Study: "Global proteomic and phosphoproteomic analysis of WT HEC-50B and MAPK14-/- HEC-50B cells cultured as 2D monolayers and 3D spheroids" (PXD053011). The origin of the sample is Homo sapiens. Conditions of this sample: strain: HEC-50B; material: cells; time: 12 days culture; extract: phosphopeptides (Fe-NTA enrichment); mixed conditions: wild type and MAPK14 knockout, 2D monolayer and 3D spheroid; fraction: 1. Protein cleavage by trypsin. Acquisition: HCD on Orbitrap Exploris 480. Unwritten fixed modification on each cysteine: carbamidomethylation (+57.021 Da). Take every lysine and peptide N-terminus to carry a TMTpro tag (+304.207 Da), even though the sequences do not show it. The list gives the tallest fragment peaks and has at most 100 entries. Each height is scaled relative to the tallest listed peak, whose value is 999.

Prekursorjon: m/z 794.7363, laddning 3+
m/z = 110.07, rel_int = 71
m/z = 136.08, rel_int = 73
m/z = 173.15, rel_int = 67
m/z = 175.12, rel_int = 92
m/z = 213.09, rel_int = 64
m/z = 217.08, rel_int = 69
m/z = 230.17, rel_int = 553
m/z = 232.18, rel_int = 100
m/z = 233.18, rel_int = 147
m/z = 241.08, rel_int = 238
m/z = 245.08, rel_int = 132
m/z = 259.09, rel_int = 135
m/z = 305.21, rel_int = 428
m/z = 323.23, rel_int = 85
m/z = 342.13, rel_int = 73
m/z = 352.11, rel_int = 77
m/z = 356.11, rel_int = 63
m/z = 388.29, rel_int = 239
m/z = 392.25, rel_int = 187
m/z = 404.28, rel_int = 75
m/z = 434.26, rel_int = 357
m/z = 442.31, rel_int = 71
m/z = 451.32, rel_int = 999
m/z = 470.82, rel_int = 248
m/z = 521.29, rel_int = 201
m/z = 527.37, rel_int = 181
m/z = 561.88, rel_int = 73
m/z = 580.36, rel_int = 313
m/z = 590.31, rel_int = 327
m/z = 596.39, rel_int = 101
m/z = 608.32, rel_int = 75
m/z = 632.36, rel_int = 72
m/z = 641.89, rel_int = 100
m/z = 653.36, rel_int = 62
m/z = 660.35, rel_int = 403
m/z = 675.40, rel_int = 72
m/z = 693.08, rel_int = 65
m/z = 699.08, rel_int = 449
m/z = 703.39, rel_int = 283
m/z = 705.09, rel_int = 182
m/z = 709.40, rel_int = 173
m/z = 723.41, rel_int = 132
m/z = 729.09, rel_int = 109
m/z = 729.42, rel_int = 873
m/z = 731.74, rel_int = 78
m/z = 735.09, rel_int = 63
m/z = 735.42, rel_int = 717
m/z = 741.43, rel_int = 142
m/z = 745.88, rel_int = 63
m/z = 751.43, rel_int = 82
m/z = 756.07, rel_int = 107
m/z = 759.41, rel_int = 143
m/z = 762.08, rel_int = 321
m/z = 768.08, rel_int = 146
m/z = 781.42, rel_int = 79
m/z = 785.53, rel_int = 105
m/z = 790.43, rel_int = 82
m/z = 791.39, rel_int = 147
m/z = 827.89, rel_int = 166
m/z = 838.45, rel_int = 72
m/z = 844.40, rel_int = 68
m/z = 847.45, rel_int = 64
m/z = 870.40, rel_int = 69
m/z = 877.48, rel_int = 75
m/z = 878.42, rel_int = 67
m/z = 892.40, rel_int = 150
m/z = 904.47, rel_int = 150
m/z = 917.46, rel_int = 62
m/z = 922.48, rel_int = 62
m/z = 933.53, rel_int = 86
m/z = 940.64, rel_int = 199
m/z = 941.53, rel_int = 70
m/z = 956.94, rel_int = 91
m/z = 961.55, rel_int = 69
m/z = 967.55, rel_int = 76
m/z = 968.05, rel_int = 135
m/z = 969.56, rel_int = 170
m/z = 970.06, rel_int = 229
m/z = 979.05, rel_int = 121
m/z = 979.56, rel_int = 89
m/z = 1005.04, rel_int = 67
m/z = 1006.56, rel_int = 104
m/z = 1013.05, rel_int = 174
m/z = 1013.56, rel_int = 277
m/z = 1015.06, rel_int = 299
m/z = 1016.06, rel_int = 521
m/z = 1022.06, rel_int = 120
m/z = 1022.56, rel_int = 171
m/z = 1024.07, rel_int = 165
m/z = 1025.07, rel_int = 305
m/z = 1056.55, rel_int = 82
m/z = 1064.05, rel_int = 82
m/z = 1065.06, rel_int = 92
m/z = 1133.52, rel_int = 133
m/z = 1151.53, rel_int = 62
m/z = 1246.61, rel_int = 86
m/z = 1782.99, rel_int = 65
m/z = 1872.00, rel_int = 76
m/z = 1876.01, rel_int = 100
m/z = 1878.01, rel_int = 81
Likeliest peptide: SESLS(ph)NCS(ph)IGKK
Estimated probability: 75%
Runners-up: SES(ph)LSNCS(ph)IGKK (25%)
Source protein: Ankyrin repeat and SAM domain-containing protein 1A (ANKS1A, Q92625)
Residues: 645-656
Taxon: Homo sapiens
Precursor neutral mass: 2381.187 Da
What each peak is (first sequence): cleaved tag (305.21) | b1 (392.25) | y2++ (442.31) | y1 (451.32) | y3++ (470.82) | b2 (521.29) | y4++ (527.37) | y5-H3PO4++ (561.88) | b3-H2O (590.31) | b3 (608.32) | y6-H3PO4++ (641.89) | b4-H2O (703.39) | prec-H3PO4+++ (762.08) | b5-H3PO4 (790.43) | b5-H2O (870.40) | b6-H3PO4 (904.47) | b11-H3PO4++ (917.46) | y3 (940.64)